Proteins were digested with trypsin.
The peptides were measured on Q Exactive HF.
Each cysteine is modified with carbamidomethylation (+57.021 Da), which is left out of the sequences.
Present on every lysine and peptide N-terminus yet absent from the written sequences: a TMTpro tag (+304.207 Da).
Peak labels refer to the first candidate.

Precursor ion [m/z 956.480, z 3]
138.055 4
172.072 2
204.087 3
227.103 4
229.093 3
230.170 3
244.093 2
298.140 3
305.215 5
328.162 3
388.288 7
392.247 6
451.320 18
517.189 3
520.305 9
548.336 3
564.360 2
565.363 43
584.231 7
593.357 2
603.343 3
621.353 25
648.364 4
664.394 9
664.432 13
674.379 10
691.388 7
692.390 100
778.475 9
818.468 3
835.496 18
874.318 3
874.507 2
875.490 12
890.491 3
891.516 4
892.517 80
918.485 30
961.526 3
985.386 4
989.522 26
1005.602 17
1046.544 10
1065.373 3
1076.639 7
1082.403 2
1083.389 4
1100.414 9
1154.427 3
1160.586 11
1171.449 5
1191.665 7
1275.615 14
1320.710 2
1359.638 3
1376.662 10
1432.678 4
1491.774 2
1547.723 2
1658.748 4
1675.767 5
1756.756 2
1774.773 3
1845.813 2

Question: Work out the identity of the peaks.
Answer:
- y1, 451.320
- y2, 565.363
- y3, 664.432
- y4, 778.475
- y5, 835.496
- y6, 892.517
- y7, 1005.602
- y8, 1076.639
- y9, 1191.665
- y10, 1320.710
- y12, 1491.774
- b1, 392.247
- b2, 520.305
- b3, 621.353
- b4, 692.390
- b6, 918.485
- b7, 989.522
- b8, 1046.544
- b9, 1160.586
- b10, 1275.615
- b11, 1376.662
- b13, 1547.723
- y2-NH3, 548.336
- y5-NH3, 818.468
- y6-NH3, 875.490
- b3-H2O, 603.343
- b4-H2O, 674.379
- b11-NH3, 1359.638
- b14-H2O, 1658.748
- b15-NH3, 1774.773
- b16-NH3, 1845.813
- a3, 593.357
- a4, 664.394
- a6, 890.491
- a7, 961.526
- internal GN, 172.072
- internal PE, 227.103
- internal GGN, 229.093
- internal NE, 244.093
- internal APE, 298.140
- internal NVN, 328.162
- internal PEAGND, 584.231
- intact tag, 305.215

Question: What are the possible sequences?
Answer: SQTAPEAGNDTGNEDAIGGNVNK
Match confidence: 99%

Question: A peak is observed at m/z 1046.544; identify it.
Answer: m/z 1046.544 is due to b8, that is, the first 8 residues (SQTAPEAG), charge 1+.

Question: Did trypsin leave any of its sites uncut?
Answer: No.